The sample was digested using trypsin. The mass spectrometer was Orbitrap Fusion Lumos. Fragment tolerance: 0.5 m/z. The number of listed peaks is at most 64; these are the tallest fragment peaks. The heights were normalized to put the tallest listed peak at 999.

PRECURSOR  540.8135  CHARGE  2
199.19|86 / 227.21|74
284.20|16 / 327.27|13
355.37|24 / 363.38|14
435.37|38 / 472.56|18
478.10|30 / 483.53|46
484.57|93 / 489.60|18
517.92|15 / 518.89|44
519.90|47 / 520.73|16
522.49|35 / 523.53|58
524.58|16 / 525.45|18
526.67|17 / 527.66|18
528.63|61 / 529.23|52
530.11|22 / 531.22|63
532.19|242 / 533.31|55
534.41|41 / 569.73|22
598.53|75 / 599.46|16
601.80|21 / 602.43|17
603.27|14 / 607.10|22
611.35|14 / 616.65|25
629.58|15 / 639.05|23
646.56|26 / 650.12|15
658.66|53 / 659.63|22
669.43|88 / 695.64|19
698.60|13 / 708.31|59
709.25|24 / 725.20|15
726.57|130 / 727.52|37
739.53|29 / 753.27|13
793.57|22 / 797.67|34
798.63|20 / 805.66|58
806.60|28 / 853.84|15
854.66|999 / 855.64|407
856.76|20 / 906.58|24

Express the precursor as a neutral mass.
Taking the proton mass 1.00728 off the m/z and then multiplying by 2 gives 1079.612 Da.

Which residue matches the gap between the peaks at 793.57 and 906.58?
The spacing of 113.01 matches leucine or isoleucine (L/I), whose residue mass is 113.08.

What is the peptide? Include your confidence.
LIGAQYFLR, probability 99%

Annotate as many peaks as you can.
- 199.19: a2
- 227.21: b2
- 355.37: b4
- 435.37: y3
- 483.53: b5
- 484.57: y8++
- 532.19: precursor-H2O++
- 598.53: y4
- 599.46: y4 13C
- 646.56: b6
- 726.57: y5
- 727.52: y5 13C
- 793.57: b7
- 797.67: y6
- 798.63: y6 13C
- 854.66: y7
- 855.64: y7 13C
- 906.58: b8

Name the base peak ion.
The peak at m/z 854.66 comes from y7, that is, the last 7 residues (GAQYFLR), charge 1+.